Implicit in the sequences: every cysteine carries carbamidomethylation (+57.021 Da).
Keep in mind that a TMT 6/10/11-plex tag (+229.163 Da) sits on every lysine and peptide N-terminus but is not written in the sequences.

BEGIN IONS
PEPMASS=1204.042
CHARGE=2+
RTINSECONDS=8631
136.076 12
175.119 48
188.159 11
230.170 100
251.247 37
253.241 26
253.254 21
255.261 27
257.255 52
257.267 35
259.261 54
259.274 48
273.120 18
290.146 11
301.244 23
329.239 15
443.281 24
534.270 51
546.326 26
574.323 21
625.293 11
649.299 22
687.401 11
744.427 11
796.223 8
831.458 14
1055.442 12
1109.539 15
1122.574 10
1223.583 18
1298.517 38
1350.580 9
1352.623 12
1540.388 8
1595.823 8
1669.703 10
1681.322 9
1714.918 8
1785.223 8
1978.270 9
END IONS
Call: VGGMLGSYDNEQYDDMIDR (confident)
Modified residues: only the fixed ones; Elemental formula: C98[13C]4H156N25[15N]O37S2; Theoretical neutral mass: 2406.0671 Da; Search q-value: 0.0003; Species: Mytilus galloprovincialis; Precursor neutral mass: 2406.069 Da; Residues whose order the peaks leave open: Y8-D9, Q12-D14, M16-I17
Explained peaks: imm. Y at 136.076 | y1 at 175.119 | whole tag at 230.170 | y2-NH3 at 273.120 | y2 at 290.146 | a1 at 301.244 | b1 at 329.239 | b3 at 443.281 | y4 at 534.270 | a4 at 546.326 | b4 at 574.323 | y5 at 649.299 | b5 at 687.401 | b6 at 744.427 | b7 at 831.458 | y8 at 1055.442 | b9 at 1109.539 | b10 at 1223.583 | y10 at 1298.517 | b11 at 1352.623

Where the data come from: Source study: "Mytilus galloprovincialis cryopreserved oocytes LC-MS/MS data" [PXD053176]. Origin (species): Mytilus galloprovincialis. Recorded for this sample: material: oocytes; multiplexed conditions: seawater control, DMSO 1.5 M, ethylene glycol 1.5 M, each cryoprotectant with flash freezing or monitored slow freezing; fraction: 3. The proteins had been digested by trypsin. Data acquired on LTQ Orbitrap Elite.